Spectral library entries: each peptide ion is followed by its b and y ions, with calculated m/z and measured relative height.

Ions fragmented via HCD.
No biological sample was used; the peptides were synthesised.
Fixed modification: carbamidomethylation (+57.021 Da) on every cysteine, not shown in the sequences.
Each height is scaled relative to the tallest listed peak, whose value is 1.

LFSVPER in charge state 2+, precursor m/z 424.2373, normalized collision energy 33
<peaks>
mz: 175.119, int: 0.149 <y1>
mz: 261.160, int: 0.101 <b2>
mz: 304.162, int: 0.009 <y2>
mz: 348.192, int: 0.030 <b3>
mz: 401.214, int: 0.294 <y3>
mz: 500.283, int: 0.087 <y4>
mz: 587.315, int: 1.000 <y5>
mz: 734.383, int: 0.269 <y6>
</peaks>

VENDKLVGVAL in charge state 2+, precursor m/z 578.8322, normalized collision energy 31
<peaks>
mz: 132.102, int: 0.757 <y1>
mz: 203.139, int: 1.000 <y2>
mz: 229.118, int: 0.470 <b2>
mz: 458.188, int: 0.085 <b4>
mz: 586.283, int: 0.128 <b5>
mz: 699.367, int: 0.297 <b6>
mz: 798.436, int: 0.306 <b7>
mz: 855.457, int: 0.927 <b8>
mz: 928.546, int: 0.230 <y9>
mz: 954.525, int: 0.479 <b9>
mz: 1025.563, int: 0.158 <b10>
mz: 1057.589, int: 0.132 <y10>
</peaks>

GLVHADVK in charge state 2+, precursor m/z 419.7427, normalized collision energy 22
<peaks>
mz: 147.113, int: 0.288 <y1>
mz: 171.113, int: 0.309 <b2>
mz: 246.181, int: 0.831 <y2>
mz: 270.181, int: 0.121 <b3>
mz: 285.156, int: 0.276 <y5^2+>
mz: 334.690, int: 0.896 <y6^2+>
mz: 361.208, int: 0.064 <y3>
mz: 391.232, int: 0.071 <y7^2+>
mz: 407.240, int: 0.165 <b4>
mz: 432.245, int: 0.281 <y4>
mz: 478.277, int: 0.076 <b5>
mz: 569.304, int: 0.845 <y5>
mz: 593.304, int: 1.000 <b6>
mz: 668.373, int: 0.443 <y6>
mz: 692.373, int: 0.346 <b7>
</peaks>

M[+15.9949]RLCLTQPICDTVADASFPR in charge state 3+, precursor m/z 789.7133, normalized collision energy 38
<peaks>
mz: 175.119, int: 0.344 <y1>
mz: 272.172, int: 0.264 <y2>
mz: 289.133, int: 0.068 <b4^2+>
mz: 396.199, int: 0.117 <b6^2+>
mz: 506.272, int: 0.195 <y4>
mz: 577.309, int: 1.000 <y5>
mz: 690.343, int: 0.226 <b5>
mz: 692.336, int: 0.391 <y6>
mz: 763.373, int: 0.817 <y7>
mz: 791.390, int: 0.123 <b6>
mz: 862.442, int: 0.248 <y8>
mz: 919.449, int: 0.991 <b7>
mz: 963.489, int: 0.358 <y9>
mz: 1078.516, int: 0.317 <y10>
mz: 1129.586, int: 0.090 <b9>
mz: 1238.547, int: 0.538 <y11>
mz: 1448.684, int: 0.090 <y13>
</peaks>

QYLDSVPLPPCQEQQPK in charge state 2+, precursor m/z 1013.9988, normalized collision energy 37
<peaks>
mz: 147.113, int: 0.035 <y1>
mz: 244.166, int: 0.163 <y2>
mz: 292.129, int: 0.180 <b2>
mz: 405.213, int: 0.069 <b3>
mz: 507.737, int: 0.057 <y8^2+>
mz: 556.264, int: 0.154 <y9^2+>
mz: 917.415, int: 0.063 <y7>
mz: 1013.530, int: 0.227 <b9>
mz: 1014.467, int: 0.235 <y8>
mz: 1111.520, int: 1.000 <y9>
mz: 1321.657, int: 0.224 <y11>
</peaks>

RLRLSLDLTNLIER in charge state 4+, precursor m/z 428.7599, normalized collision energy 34
<peaks>
mz: 175.119, int: 0.176 <y1>
mz: 209.126, int: 0.012 <y3^2+>
mz: 213.650, int: 0.004 <b3^2+>
mz: 265.668, int: 0.010 <y4^2+>
mz: 304.162, int: 0.348 <y2>
mz: 313.708, int: 0.009 <b5^2+>
mz: 356.889, int: 0.010 <b9^3+>
mz: 370.250, int: 0.035 <b6^2+>
mz: 417.246, int: 0.362 <y3>
mz: 427.764, int: 1.000 <b7^2+>
mz: 484.306, int: 0.224 <b8^2+>
mz: 530.330, int: 0.107 <y4>
mz: 534.830, int: 0.124 <b9^2+>
mz: 591.851, int: 0.372 <b10^2+>
mz: 644.373, int: 0.083 <y5>
mz: 648.393, int: 0.034 <b11^2+>
</peaks>

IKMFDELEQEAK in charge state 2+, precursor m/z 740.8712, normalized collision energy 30
<peaks>
mz: 147.113, int: 0.067 <y1>
mz: 218.150, int: 0.142 <y2>
mz: 242.186, int: 0.385 <b2>
mz: 347.193, int: 0.052 <y3>
mz: 373.227, int: 0.218 <b3>
mz: 439.228, int: 0.006 <b7^2+>
mz: 475.251, int: 0.123 <y4>
mz: 503.749, int: 0.005 <b8^2+>
mz: 520.295, int: 0.035 <b4>
mz: 604.294, int: 0.111 <y5>
mz: 620.282, int: 0.007 <y10^2+>
mz: 632.300, int: 0.018 <b10^2+>
mz: 635.322, int: 0.085 <b5>
mz: 684.329, int: 0.580 <y11^2+>
mz: 717.378, int: 0.138 <y6>
mz: 764.365, int: 0.033 <b6>
mz: 846.420, int: 0.209 <y7>
mz: 877.449, int: 0.033 <b7>
mz: 961.447, int: 0.308 <y8>
mz: 1006.491, int: 0.035 <b8>
mz: 1108.516, int: 0.539 <y9>
mz: 1134.550, int: 0.025 <b9>
mz: 1239.556, int: 1.000 <y10>
mz: 1263.593, int: 0.052 <b10>
mz: 1334.630, int: 0.027 <b11>
mz: 1367.651, int: 0.023 <y11>
</peaks>

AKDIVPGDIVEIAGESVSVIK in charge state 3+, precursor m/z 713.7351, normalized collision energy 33
<peaks>
mz: 147.113, int: 0.141 <y1>
mz: 200.139, int: 0.070 <b2>
mz: 260.197, int: 0.155 <y2>
mz: 315.166, int: 0.083 <b3>
mz: 359.265, int: 0.076 <y3>
mz: 398.714, int: 0.029 <b8^2+>
mz: 428.250, int: 0.084 <b4>
mz: 446.297, int: 0.226 <y4>
mz: 455.256, int: 0.042 <b9^2+>
mz: 501.795, int: 0.009 <y10^2+>
mz: 504.790, int: 0.036 <b10^2+>
mz: 527.319, int: 0.526 <b5>
mz: 545.366, int: 0.085 <y5>
mz: 569.311, int: 0.060 <b11^2+>
mz: 624.372, int: 0.022 <b6>
mz: 625.853, int: 0.006 <b12^2+>
mz: 632.398, int: 0.211 <y6>
mz: 661.372, int: 0.009 <b13^2+>
mz: 681.393, int: 0.018 <b7>
mz: 754.404, int: 0.009 <b15^2+>
mz: 761.440, int: 0.117 <y7>
mz: 796.420, int: 0.270 <b8>
mz: 806.943, int: 0.037 <y16^2+>
mz: 818.462, int: 1.000 <y8>
mz: 847.454, int: 0.007 <b17^2+>
mz: 856.477, int: 0.015 <y17^2+>
mz: 889.499, int: 0.616 <y9>
mz: 909.504, int: 0.373 <b9>
mz: 1002.583, int: 0.194 <y10>
mz: 1008.572, int: 0.111 <b10>
mz: 1131.626, int: 0.189 <y11>
mz: 1137.615, int: 0.323 <b11>
mz: 1230.694, int: 0.037 <y12>
mz: 1250.699, int: 0.022 <b12>
</peaks>

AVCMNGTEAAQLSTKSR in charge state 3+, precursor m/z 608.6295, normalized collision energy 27
<peaks>
mz: 171.113, int: 0.162 <b2>
mz: 175.119, int: 0.016 <y1>
mz: 262.151, int: 0.013 <y2>
mz: 331.143, int: 0.189 <b3>
mz: 545.796, int: 0.017 <y10^2+>
mz: 578.326, int: 0.054 <y5>
mz: 596.320, int: 0.044 <y11^2+>
mz: 624.831, int: 0.177 <y12^2+>
mz: 681.852, int: 0.437 <y13^2+>
mz: 691.410, int: 0.021 <y6>
mz: 747.372, int: 0.406 <y14^2+>
mz: 827.388, int: 1.000 <y15^2+>
mz: 890.505, int: 0.045 <y8>
mz: 961.543, int: 0.035 <y9>
</peaks>

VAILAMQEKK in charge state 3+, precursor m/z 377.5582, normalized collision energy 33
<peaks>
mz: 147.113, int: 0.195 <y1>
mz: 171.113, int: 0.336 <b2>
mz: 275.208, int: 0.263 <y2>
mz: 284.197, int: 0.085 <b3>
mz: 332.178, int: 0.093 <y5^2+>
mz: 367.697, int: 0.156 <y6^2+>
mz: 404.250, int: 0.143 <y3>
mz: 424.239, int: 0.340 <y7^2+>
mz: 480.781, int: 0.082 <y8^2+>
mz: 516.299, int: 0.100 <y9^2+>
mz: 532.309, int: 0.195 <y4>
mz: 663.349, int: 0.471 <y5>
mz: 734.387, int: 1.000 <y6>
mz: 847.471, int: 0.715 <y7>
</peaks>

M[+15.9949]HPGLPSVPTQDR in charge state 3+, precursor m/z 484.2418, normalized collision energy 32
<peaks>
mz: 175.119, int: 0.219 <y1>
mz: 285.102, int: 0.167 <b2>
mz: 308.656, int: 0.480 <y5^2+>
mz: 368.676, int: 0.033 <b7^2+>
mz: 418.204, int: 0.095 <y3>
mz: 418.210, int: 0.095 <b8^2+>
mz: 439.176, int: 0.076 <b4>
mz: 519.252, int: 0.246 <y4>
mz: 552.260, int: 0.375 <b5>
mz: 581.290, int: 0.068 <b11^2+>
mz: 616.305, int: 1.000 <y5>
mz: 715.373, int: 0.044 <y6>
mz: 736.345, int: 0.198 <b7>
mz: 835.413, int: 0.064 <b8>
</peaks>